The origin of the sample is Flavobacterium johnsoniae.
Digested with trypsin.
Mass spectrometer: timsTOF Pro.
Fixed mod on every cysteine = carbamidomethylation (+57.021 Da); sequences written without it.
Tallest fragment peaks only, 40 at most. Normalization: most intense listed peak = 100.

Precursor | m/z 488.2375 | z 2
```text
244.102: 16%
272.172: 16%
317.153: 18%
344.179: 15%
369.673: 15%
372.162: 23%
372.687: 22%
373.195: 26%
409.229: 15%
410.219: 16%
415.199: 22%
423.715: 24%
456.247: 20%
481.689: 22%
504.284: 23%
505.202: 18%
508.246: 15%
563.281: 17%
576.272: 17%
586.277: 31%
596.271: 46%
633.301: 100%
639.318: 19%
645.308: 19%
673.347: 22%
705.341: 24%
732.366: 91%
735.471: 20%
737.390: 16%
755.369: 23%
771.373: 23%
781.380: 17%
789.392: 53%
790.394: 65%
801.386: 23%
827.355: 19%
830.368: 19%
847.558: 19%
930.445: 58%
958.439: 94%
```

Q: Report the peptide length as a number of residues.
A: It has 8 residues.

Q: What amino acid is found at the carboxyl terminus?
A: Lysine, K.

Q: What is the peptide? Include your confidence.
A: WGVGEYHK
Assignment confidence: near certain

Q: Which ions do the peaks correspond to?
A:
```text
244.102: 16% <?>
272.172: 16% <?>
317.153: 18% <y(5)++>
344.179: 15% <?>
369.673: 15% <?>
372.162: 23% <?>
372.687: 22% <?>
373.195: 26% <?>
409.229: 15% <?>
410.219: 16% <?>
415.199: 22% <?>
423.715: 24% <?>
456.247: 20% <?>
481.689: 22% <?>
504.284: 23% <?>
505.202: 18% <?>
508.246: 15% <?>
563.281: 17% <?>
576.272: 17% <y(4)>
586.277: 31% <?>
596.271: 46% <?>
633.301: 100% <y(5)>
639.318: 19% <?>
645.308: 19% <?>
673.347: 22% <?>
705.341: 24% <?>
732.366: 91% <y(6)>
735.471: 20% <?>
737.390: 16% <?>
755.369: 23% <?>
771.373: 23% <y(7)-H2O>
781.380: 17% <?>
789.392: 53% <y(7)>
790.394: 65% <?>
801.386: 23% <?>
827.355: 19% <?>
830.368: 19% <?>
847.558: 19% <?>
930.445: 58% <?>
958.439: 94% <?>
```

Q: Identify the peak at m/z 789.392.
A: Assignment for m/z 789.392: y(7), i.e. the last 7 residues (GVGEYHK), charge 1+.